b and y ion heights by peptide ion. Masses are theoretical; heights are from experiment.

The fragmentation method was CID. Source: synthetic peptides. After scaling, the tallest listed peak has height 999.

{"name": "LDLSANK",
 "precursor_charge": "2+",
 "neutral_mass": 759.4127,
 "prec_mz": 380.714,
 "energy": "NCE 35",
 "mz_values": [229.1183, 261.1557, 266.6581, 332.1928, 342.2024, 419.2249, 429.2344, 532.3090, 647.3359],
 "intensity_values": [470, 20, 20, 100, 90, 300, 40, 999, 220],
 "ion": ["b2", "y2", "y5++", "y3", "b3", "y4", "b4", "y5", "y6"]}

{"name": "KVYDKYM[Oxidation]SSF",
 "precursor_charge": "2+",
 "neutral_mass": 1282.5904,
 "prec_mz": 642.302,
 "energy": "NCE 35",
 "mz_values": [228.1707, 253.1183, 340.1503, 391.2340, 472.7310, 487.1857, 506.2609, 516.2469, 528.7208, 559.7630, 578.2550, 634.3559, 650.2490, 778.3440, 797.4192, 893.3710, 944.4546, 1031.4867, 1056.4343, 1118.5187, 1155.5027],
 "intensity_values": [100, 50, 40, 130, 60, 80, 490, 120, 20, 340, 60, 999, 20, 290, 80, 210, 160, 40, 819, 10, 490],
 "ion": ["b2", "y2", "y3", "b3", "b7++", "y4", "b4", "b8++", "y8++", "b9++", "y9++", "b5", "y5", "y6", "b6", "y7", "b7", "b8", "y8", "b9", "y9"]}

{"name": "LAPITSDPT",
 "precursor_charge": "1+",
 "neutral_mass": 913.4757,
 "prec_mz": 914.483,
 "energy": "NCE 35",
 "mz_values": [395.2653, 496.3130, 520.2249, 583.3450, 698.3719, 730.3618, 795.4247, 801.3989],
 "intensity_values": [40, 180, 100, 70, 999, 959, 60, 10],
 "ion": ["b4", "b5", "y5", "b6", "b7", "y7", "b8", "y8"]}

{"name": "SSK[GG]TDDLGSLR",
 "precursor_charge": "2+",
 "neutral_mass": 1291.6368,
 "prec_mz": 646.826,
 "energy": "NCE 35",
 "mz_values": [288.2030, 375.2350, 417.2092, 432.2565, 459.7118, 503.2278, 518.2569, 545.3406, 559.7698, 603.3097, 633.2839, 660.3675, 748.3108, 775.3945, 861.3948, 876.4421, 918.4163, 1005.4484, 1118.5801],
 "intensity_values": [50, 90, 270, 350, 20, 40, 120, 340, 999, 110, 80, 210, 150, 340, 160, 819, 50, 40, 80],
 "ion": ["y2", "y3", "b3", "y4", "b8++", "b9++", "b4", "y5", "b10++", "y10++", "b5", "y6", "b6", "y7", "b7", "y8", "b8", "b9", "y9"]}

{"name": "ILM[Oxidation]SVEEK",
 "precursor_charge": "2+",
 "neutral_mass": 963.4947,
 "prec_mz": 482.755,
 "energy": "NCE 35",
 "mz_values": [147.1128, 227.1754, 276.1554, 369.6706, 374.2108, 405.1980, 426.2126, 461.2428, 504.2664, 560.3112, 591.2985, 689.3538, 738.3339, 818.3964, 851.4179],
 "intensity_values": [10, 220, 60, 80, 120, 90, 180, 30, 40, 30, 549, 280, 999, 50, 120],
 "ion": ["y1", "b2", "y2", "y6++", "b3", "y3", "y7++", "b4", "y4", "b5", "y5", "b6", "y6", "b7", "y7"]}

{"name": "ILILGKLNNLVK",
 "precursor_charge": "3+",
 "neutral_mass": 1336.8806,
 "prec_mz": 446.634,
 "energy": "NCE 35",
 "mz_values": [147.1128, 227.1754, 246.1812, 340.2595, 359.2653, 376.2756, 414.7687, 453.3435, 473.3082, 499.8215, 546.8606, 556.3635, 587.3511, 596.3948, 612.9055, 885.5516],
 "intensity_values": [30, 250, 80, 100, 30, 20, 40, 10, 60, 230, 50, 999, 30, 20, 210, 40],
 "ion": ["y1", "b2", "y2", "b3", "y3", "b7++", "y7++", "b4", "y4", "y9++", "b10++", "y10++", "y5", "b11++", "y11++", "y8"]}

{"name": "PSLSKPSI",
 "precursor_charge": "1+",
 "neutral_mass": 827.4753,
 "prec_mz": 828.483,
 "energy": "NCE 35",
 "mz_values": [298.1761, 316.1867, 385.2082, 444.2816, 513.3031, 531.3137, 610.3559, 644.3978, 697.3879, 731.4298],
 "intensity_values": [100, 40, 300, 90, 999, 70, 70, 40, 100, 20],
 "ion": ["b3", "y3", "b4", "y4", "b5", "y5", "b6", "y6", "b7", "y7"]}

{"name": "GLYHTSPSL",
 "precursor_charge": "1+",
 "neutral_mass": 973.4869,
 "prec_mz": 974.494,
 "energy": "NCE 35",
 "mz_values": [316.1867, 403.2187, 471.2350, 504.2664, 572.2827, 641.3253, 659.3148, 756.3675, 804.3887, 843.3995],
 "intensity_values": [20, 20, 180, 20, 330, 999, 899, 30, 150, 70],
 "ion": ["y3", "y4", "b4", "y5", "b5", "y6", "b6", "b7", "y7", "b8"]}

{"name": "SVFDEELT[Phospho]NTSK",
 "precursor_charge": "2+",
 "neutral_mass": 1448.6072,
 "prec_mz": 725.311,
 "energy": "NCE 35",
 "mz_values": [234.1448, 334.1761, 335.1925, 436.6917, 449.2031, 501.2130, 558.7264, 578.2457, 632.2607, 681.7949, 707.2883, 743.3335, 820.3723, 872.3761, 1001.3864, 1115.4293, 1116.4457, 1216.4769, 1263.5140, 1303.5089],
 "intensity_values": [80, 60, 90, 20, 200, 50, 30, 90, 979, 120, 999, 180, 150, 120, 130, 60, 230, 130, 300, 70],
 "ion": ["y2", "b3", "y3", "y7++", "b4", "y8++", "y9++", "b5", "y10++", "y11++", "b6", "y6", "b7", "y7", "b8", "b9", "y9", "b10", "y10", "b11"]}

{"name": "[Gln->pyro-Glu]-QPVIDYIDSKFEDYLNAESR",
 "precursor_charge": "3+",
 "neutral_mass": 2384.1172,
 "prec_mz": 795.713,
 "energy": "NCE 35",
 "mz_values": [262.1510, 308.1605, 345.1825, 391.1936, 421.2445, 462.2307, 484.2276, 536.2715, 548.7489, 571.7900, 576.2736, 622.2831, 645.3243, 686.3306, 689.3577, 699.3348, 709.8455, 729.8466, 767.3590, 787.3601, 812.4189, 843.9021, 848.8907, 852.4210, 905.4327, 925.4338, 927.4458, 962.4542, 967.4479, 982.9473, 997.9727, 1014.4778, 1039.4893, 1062.4940, 1096.4906, 1106.0100, 1137.5499, 1142.5729, 1289.6412, 1533.7108],
 "intensity_values": [10, 10, 20, 30, 30, 50, 30, 90, 40, 30, 290, 70, 30, 90, 170, 190, 90, 140, 999, 180, 60, 70, 210, 40, 140, 180, 50, 20, 80, 200, 220, 60, 80, 100, 20, 40, 10, 30, 20, 70],
 "ion": ["y2", "b3", "y6++", "y3", "b4", "y4", "y8++", "b5", "y9++", "b10++", "y5", "y10++", "b11++", "y11++", "y6", "b6", "b12++", "y12++", "b13++", "y13++", "b7", "y14++", "b14++", "y7", "b15++", "y15++", "b8", "b16++", "y8", "y16++", "b17++", "b9", "y17++", "b18++", "y9", "b19++", "y19++", "b10", "b11", "b13"]}

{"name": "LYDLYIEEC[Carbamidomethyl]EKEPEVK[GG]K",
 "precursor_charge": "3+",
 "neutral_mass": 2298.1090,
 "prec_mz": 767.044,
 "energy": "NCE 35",
 "mz_values": [277.1547, 357.7109, 389.2507, 392.1816, 486.2797, 488.3191, 505.2657, 630.8163, 668.3290, 695.3376, 714.4145, 759.8589, 781.4131, 793.3582, 816.4009, 843.4570, 897.9326, 910.4557, 954.4746, 1011.9880, 1077.0090, 1093.5198, 1585.7091],
 "intensity_values": [30, 60, 20, 110, 10, 20, 40, 30, 50, 60, 160, 10, 30, 60, 180, 30, 210, 10, 80, 999, 20, 80, 10],
 "ion": ["b2", "y5++", "y2", "b3", "y7++", "y3", "b4", "y9++", "b5", "y10++", "y5", "y11++", "b6", "b12++", "y12++", "y6", "y13++", "b7", "y14++", "y15++", "b16++", "y16++", "b12"]}

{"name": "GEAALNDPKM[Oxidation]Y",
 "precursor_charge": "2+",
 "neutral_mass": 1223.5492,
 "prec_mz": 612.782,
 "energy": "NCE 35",
 "mz_values": [182.0812, 187.0713, 258.1085, 329.1456, 442.2296, 448.7273, 457.2115, 484.2313, 519.7499, 522.2449, 554.2643, 556.2725, 584.2712, 669.2913, 671.2995, 783.3342, 896.4472, 967.4553, 1038.4924, 1043.4827],
 "intensity_values": [40, 60, 160, 340, 300, 20, 60, 40, 240, 420, 999, 200, 140, 360, 360, 799, 699, 140, 60, 120],
 "ion": ["y1", "b2", "b3", "b4", "b5", "b9++", "y3", "y8++", "y9++", "b10++", "y4", "b6", "y10++", "y5", "b7", "y6", "b9", "y8", "y9", "b10"]}